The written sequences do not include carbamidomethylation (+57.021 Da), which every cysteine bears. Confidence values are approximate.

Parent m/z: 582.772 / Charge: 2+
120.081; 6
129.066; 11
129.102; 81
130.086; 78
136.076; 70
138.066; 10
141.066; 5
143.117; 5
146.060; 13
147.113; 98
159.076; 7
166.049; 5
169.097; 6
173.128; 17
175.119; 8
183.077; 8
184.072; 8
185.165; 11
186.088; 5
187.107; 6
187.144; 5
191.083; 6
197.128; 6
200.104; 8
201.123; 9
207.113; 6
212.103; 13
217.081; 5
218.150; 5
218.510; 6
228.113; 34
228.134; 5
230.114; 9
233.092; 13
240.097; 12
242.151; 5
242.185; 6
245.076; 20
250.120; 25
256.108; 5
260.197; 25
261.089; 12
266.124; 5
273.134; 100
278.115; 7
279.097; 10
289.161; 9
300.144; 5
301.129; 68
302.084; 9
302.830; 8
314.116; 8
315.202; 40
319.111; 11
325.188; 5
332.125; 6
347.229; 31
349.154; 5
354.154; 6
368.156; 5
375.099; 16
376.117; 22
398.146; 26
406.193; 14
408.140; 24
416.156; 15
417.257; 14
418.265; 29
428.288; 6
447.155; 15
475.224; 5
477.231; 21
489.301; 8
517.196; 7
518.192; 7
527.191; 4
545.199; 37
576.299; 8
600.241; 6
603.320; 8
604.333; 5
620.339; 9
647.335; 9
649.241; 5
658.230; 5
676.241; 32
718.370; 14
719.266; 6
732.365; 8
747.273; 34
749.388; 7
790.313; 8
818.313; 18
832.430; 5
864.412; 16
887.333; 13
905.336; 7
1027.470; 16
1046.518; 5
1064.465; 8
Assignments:
147.113 → y1
260.197 → y2
347.229 → y3
418.265 → y4
489.301 → y5
620.339 → y6
749.388 → y7
864.412 → y8
1027.470 → y9
301.129 → b2
416.156 → b3
545.199 → b4
676.241 → b5
747.273 → b6
818.313 → b7
905.336 → b8
129.102 → y1-18
130.086 → y1-17
242.185 → y2-18
603.320 → y6-17
732.365 → y7-17
398.146 → b3-18
527.191 → b4-18
658.230 → b5-18
887.333 → b8-18
273.134 → a2
790.313 → a7
141.066 → internal AS-18
159.076 → internal AS
173.128 → internal SL-28
201.123 → internal SL
212.103 → internal AAS-18
217.081 → internal DE-28
230.114 → internal AAS
245.076 → internal DE
261.089 → internal EM
279.097 → internal YD
314.116 → internal EMA-18
332.125 → internal EMA
376.117 → internal DEM
408.140 → internal YDE
447.155 → internal DEMA
136.076 → Y immonium
Sequences that fit:
* HYDEMAASLK: very strong
Molecular formula: C50H77N13O17S; Theoretical neutral mass: 1163.5281 Da; Matched intensity: 67%; Cleavages seen: 9 of 9; Protein match: Acetyl-coenzyme A carboxylase carboxyl transferase subunit alpha (accA_1, A0A1Z1SSQ4); Location: 278-287; Protein's organism: Proteus mirabilis; Residues whose order the peaks leave open: none

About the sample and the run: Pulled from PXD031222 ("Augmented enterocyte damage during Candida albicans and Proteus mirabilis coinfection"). The study's record names Candida albicans and Proteus mirabilis HI4320. The sample: strain: HI4320; medium: KBM cell culture medium; treatment: none (unconditioned medium); time: 5 h. Proteins were subjected to digestion with trypsin. Run on Q Exactive HF.